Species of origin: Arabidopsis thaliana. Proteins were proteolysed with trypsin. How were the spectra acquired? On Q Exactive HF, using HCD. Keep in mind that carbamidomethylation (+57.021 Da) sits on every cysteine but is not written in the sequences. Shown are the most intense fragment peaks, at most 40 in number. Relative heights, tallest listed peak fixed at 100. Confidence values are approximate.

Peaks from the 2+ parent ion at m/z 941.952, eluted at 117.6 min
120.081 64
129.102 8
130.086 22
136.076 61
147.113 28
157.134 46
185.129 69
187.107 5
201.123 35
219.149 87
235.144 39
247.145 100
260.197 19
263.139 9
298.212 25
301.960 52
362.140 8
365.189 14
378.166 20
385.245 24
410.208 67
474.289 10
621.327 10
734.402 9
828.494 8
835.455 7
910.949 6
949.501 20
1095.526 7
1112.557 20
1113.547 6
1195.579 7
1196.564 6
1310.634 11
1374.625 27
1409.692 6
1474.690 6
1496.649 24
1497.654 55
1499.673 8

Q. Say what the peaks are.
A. y1 at 147.113; y2 at 260.197; y4 at 474.289; y5 at 621.327; y6 at 734.402; y7 at 835.455; y8 at 949.501; y9 at 1112.557; y11 at 1374.625; b2 at 247.145; b3 at 410.208; y1-H2O at 129.102; y1-NH3 at 130.086; y9-NH3 at 1095.526; y11-CH4SO at 1310.634; y12-CH4SO at 1409.692; a2 at 219.149; int VY-CO at 235.144; int VY at 263.139; int VDM(ox) at 362.140; int YVD at 378.166; immonium F at 120.081; immonium Y at 136.076

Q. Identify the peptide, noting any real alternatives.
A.
- FVYVDM(ox)YNTLM(ox)DVIK - 0.99